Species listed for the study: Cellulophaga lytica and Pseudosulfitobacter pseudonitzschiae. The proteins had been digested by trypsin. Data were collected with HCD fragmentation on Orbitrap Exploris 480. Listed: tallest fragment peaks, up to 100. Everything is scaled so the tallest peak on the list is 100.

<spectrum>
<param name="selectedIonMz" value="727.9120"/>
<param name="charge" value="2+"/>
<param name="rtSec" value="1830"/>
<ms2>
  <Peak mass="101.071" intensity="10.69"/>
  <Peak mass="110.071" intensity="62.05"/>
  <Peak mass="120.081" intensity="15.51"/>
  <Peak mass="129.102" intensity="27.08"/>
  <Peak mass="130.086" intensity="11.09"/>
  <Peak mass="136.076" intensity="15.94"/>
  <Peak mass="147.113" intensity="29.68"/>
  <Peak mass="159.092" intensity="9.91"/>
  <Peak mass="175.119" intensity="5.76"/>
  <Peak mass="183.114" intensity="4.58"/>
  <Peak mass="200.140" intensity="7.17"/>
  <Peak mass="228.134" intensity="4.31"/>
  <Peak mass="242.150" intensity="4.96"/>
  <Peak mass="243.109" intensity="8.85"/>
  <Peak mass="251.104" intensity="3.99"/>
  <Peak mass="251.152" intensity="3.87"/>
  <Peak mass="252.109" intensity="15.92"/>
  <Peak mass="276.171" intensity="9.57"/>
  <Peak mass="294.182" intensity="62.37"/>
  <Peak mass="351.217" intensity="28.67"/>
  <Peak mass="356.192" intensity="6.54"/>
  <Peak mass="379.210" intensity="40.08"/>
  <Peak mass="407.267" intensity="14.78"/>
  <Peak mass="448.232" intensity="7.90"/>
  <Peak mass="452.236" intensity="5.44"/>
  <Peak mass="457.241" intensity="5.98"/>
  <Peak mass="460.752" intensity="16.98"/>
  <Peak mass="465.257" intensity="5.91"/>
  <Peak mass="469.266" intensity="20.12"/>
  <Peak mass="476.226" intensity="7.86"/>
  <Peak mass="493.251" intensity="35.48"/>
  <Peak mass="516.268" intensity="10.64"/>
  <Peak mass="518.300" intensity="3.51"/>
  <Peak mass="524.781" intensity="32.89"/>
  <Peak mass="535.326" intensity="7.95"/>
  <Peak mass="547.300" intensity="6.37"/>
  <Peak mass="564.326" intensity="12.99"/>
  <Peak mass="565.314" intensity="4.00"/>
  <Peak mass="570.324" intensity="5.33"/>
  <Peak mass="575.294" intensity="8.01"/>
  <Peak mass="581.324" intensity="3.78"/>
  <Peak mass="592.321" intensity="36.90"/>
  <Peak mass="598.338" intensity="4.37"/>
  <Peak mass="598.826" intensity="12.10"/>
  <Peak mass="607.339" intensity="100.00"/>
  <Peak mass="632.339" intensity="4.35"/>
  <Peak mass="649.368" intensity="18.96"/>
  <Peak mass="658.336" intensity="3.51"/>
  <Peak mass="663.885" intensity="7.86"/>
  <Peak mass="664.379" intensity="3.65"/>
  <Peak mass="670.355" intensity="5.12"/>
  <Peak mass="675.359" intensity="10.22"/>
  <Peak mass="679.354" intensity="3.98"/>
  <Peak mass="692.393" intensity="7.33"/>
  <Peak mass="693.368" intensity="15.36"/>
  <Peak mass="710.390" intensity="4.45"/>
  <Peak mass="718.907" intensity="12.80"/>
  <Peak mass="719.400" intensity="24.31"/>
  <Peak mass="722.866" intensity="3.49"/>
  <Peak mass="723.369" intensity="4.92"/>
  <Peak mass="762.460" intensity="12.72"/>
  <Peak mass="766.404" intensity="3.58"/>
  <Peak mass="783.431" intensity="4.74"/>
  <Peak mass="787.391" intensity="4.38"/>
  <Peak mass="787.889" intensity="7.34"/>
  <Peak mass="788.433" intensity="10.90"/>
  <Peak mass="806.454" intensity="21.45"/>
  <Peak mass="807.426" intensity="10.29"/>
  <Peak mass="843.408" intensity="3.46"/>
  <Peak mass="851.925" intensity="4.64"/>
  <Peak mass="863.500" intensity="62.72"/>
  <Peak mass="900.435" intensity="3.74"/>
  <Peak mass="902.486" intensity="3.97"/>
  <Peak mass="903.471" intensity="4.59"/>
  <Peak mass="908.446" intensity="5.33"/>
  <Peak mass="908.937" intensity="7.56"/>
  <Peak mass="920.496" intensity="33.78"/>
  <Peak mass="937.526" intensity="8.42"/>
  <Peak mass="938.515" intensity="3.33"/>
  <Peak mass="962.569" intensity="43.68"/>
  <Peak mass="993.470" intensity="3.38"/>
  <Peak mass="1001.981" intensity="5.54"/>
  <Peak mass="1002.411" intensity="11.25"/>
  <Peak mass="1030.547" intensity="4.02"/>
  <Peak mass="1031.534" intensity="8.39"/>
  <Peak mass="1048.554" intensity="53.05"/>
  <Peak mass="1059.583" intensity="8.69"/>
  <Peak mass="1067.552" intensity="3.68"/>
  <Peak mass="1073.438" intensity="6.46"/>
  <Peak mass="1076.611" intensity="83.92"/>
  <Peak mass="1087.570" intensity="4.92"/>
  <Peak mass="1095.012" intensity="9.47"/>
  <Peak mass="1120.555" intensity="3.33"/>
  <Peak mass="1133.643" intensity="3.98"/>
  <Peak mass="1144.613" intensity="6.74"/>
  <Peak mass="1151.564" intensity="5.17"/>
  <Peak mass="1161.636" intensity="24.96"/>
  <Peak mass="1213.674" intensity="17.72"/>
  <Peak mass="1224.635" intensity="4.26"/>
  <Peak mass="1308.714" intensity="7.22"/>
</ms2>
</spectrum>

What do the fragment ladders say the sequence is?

With a charge of 2+, the precursor at m/z 727.9120 amounts to 1453.809 Da as a neutral molecule.

We read the y series from the C-terminus, starting from water plus a proton (19.018):
y1 147.113: +128.095 = K
y2 294.182: +147.069 = F
y3 407.267: +113.085 = L/I
y4 535.326: +128.059 = Q
y5 649.368: +114.042 = N
y7 863.500: +214.132 = a gap that may be L/I + T (this step gives no order)
y8 962.569: +99.069 = V
y9 1076.611: +114.042 = N
y10 1213.674: +137.063 = H
From the end of the y ladder to the whole peptide (MH+): 241.14 = a gap that may be L/I + Q (this step gives no order)

b ladder from the N-terminus, baseline proton = 1.007:
b 242.150: +241.143 = a gap that may be L/I + Q (this step gives no order)
b 379.210: +137.060 = H
b 493.251: +114.041 = N
b 592.321: +99.070 = V
b 693.368: +101.047 = T
b 806.454: +113.086 = L/I
b 920.496: +114.042 = N
b 1048.554: +128.058 = Q
b 1161.636: +113.082 = L/I
b 1308.714: +147.078 = F
The last b ion falls 128.09 short of MH+ minus water, which corresponds to K

Result: <gap 241.143>HNVTLNQLFK, incomplete where a mass is shown. L = Leu or Ile.

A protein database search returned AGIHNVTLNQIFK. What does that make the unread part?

The gap of 241.143 is AGI, calculated 241.143.
The whole peptide comes to 1453.804 Da, against 1453.809 measured.

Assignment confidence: 0.99
Marked peaks:
y1 147.113
y2 294.182
y3 407.267
y4 535.326
y5 649.368
y7 863.500
y8 962.569
y9 1076.611
y10 1213.674
y10^2 607.339
y11^2 663.885
y12^2 692.393
b3 242.150
b4 379.210
b5 493.251
b6 592.321
b7 693.368
b8 806.454
b9 920.496
b9^2 460.752
b10 1048.554
b10^2 524.781
b11 1161.636
b11^2 581.324
b12 1308.714
y1-H2O 129.102
y1-NH3 130.086
y2-H2O 276.171
y4-NH3 518.300
y5-NH3 632.339
y9-NH3 1059.583
y10-H2O^2 598.338
y10-NH3^2 598.826
b5-NH3 476.226
b6-NH3 575.294
b7-H2O 675.359
b9-H2O 902.486
b9-NH3 903.471
b9-NH3^2 452.236
b10-H2O 1030.547
b10-NH3 1031.534
b10-NH3^2 516.268
b11-NH3 1144.613
a2 101.071
a4 351.217
a5 465.257
a6 564.326
a11 1133.643
precursor-H2O^2 718.907
precursor-NH3^2 719.400
internal-LN-CO 200.140
internal-LN 228.134
internal-NQ 243.109
internal-IH 251.152
internal-HN 252.109
internal-LNQ 356.192
internal-TLNQ 457.241
imm(H) 110.071
imm(F) 120.081